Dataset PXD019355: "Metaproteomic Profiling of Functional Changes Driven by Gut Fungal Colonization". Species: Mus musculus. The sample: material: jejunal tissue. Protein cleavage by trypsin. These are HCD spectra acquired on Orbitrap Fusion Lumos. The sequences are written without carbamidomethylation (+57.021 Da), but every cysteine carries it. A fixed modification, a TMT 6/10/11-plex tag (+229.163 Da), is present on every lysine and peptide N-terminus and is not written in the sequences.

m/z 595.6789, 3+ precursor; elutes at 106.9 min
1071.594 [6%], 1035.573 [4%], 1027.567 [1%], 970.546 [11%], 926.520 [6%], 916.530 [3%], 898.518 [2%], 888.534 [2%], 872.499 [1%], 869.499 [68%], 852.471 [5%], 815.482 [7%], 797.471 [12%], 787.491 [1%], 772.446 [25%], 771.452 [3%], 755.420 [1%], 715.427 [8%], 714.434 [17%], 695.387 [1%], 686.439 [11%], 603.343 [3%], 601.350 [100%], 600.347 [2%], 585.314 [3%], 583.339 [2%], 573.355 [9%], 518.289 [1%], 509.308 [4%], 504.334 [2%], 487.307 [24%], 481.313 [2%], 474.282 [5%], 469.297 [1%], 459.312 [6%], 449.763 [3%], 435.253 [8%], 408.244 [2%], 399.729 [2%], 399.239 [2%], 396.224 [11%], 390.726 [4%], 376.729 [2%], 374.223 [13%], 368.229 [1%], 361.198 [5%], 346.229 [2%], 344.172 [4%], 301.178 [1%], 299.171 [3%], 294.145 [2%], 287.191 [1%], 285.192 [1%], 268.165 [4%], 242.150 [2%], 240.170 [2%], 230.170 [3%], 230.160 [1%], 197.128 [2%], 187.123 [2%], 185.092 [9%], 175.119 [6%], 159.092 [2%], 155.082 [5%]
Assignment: GSLNITTPGIQIWR - 99%
Modified residues: only the fixed ones; Formula: C78[13C]4H134N21[15N]O22; Bond coverage: 12 of 13; Protein's organism: Mus musculus; Observed mass: 1784.015 Da
Fragment annotation: b4 = 601.350, y7 = 869.499, y6 = 772.446, b3 = 487.307, b5 = 714.434, b2 = 374.223, b6-H2O = 797.471, y8 = 970.546, a5 = 686.439, int PGIQ = 396.224, a4 = 573.355, y7++ = 435.253, y5 = 715.427, b6 = 815.482, y9 = 1071.594, a3 = 459.312, y1 = 175.119, y3 = 474.282, int PG = 155.082, y2 = 361.198, y7-NH3 = 852.471, int PGIQI = 509.308, int PGI = 268.165, y2-NH3 = 344.172, int GIQ = 299.171, b7 = 916.530, y4-NH3 = 585.314, tag ion = 230.170, int IQ = 242.150, b7-H2O = 898.518, b4-H2O = 583.339, a7 = 888.534, a2 = 346.229, Imm-W = 159.092, int PGIQIW = 695.387, b1 = 287.191, b3-H2O = 469.297, a6 = 787.491, y6-NH3 = 755.420